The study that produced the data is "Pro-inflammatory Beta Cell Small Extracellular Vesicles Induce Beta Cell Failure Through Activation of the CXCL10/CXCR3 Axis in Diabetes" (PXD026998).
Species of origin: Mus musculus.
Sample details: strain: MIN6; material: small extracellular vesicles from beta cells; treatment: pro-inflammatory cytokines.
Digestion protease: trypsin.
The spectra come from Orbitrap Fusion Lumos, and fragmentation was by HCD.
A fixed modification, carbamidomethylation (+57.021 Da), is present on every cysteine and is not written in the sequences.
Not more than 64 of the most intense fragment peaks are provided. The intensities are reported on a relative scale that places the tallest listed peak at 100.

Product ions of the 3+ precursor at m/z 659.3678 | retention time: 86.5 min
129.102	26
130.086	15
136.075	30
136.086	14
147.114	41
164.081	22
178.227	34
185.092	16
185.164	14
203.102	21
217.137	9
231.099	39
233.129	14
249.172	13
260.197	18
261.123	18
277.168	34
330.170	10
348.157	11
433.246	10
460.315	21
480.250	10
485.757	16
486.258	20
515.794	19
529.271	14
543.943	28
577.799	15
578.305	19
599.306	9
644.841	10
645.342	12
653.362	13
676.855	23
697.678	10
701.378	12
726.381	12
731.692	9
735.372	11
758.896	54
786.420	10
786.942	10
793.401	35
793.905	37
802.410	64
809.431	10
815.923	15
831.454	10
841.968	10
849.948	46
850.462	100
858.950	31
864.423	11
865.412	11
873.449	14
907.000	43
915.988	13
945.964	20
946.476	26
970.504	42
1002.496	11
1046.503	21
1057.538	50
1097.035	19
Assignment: [Delta:H(2)C(2)]-HLQLAIRGDEELDSLIK 70%
Measured neutral mass: 1975.082 Da
Peak assignments: 129.10 [y1-H2O+]; 130.09 [y1-NH3+]; 136.09 [a1+]; 147.11 [y1+]; 164.08 [b1+]; 249.17 [a2+]; 260.20 [y2+]; 277.17 [b2+]; 460.32 [y4+]; 515.79 [b9++]; 644.84 [b11++]; 645.34 [b11++ 13C]; 653.36 [parent-H2O+++]; 701.38 [b12++]; 758.90 [b13++]; 793.40 [b14-H2O++]; 793.91 [b14-NH3++]; 802.41 [b14++]; 841.97 [y15-NH3++]; 849.95 [b15-H2O++]; 850.46 [y15++]; 858.95 [b15++]; 907.00 [y16++]